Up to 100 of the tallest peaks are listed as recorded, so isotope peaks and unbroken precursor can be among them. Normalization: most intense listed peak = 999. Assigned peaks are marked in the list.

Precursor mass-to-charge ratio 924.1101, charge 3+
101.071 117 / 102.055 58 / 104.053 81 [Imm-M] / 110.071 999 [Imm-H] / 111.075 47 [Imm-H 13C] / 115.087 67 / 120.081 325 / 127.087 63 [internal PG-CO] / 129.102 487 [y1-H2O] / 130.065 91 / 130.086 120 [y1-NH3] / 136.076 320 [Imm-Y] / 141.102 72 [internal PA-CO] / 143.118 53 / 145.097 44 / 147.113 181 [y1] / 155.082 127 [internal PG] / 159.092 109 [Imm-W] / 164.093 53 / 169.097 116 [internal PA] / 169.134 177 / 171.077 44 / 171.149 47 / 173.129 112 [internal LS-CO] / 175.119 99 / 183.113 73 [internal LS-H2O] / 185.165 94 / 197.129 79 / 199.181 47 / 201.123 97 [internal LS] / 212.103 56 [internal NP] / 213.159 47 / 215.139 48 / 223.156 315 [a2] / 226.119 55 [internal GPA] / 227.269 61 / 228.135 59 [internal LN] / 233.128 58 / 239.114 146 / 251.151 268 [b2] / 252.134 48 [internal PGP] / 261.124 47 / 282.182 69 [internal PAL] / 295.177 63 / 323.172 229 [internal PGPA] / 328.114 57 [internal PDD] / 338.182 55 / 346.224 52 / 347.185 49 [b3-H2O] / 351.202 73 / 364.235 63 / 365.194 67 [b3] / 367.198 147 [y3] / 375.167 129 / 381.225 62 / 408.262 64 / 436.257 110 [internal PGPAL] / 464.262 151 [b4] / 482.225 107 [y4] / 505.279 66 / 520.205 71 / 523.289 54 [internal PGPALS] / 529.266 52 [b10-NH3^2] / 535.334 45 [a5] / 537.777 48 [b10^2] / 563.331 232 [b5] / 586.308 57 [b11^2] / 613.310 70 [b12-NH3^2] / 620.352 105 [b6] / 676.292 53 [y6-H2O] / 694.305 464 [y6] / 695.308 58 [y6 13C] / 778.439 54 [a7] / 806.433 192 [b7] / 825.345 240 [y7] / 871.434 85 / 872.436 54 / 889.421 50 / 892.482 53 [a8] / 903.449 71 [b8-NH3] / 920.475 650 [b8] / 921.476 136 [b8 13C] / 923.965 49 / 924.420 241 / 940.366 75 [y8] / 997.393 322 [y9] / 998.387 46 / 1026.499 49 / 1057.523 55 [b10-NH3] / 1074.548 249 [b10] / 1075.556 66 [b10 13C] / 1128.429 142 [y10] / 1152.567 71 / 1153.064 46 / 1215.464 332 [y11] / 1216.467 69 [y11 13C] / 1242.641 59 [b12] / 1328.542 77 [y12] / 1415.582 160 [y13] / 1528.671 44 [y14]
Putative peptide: HLNVVGWNPGPALSISMGDMPDDGYK (0.99)
PTMs: none
Formula: C122H184N32O38S2
Monoisotopic mass: 2769.2891 Da
Precursor mass error: +7.0 ppm
Matched intensity: 74%
Bond coverage: 21 of 25
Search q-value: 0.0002
Cleavage: one end was not made by the enzyme
Order not fixed by the main ion series: H1-L2, P9-G10, P21-D22, G24-Y25

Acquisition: Protease for the digest: trypsin. The fragmentation method was HCD.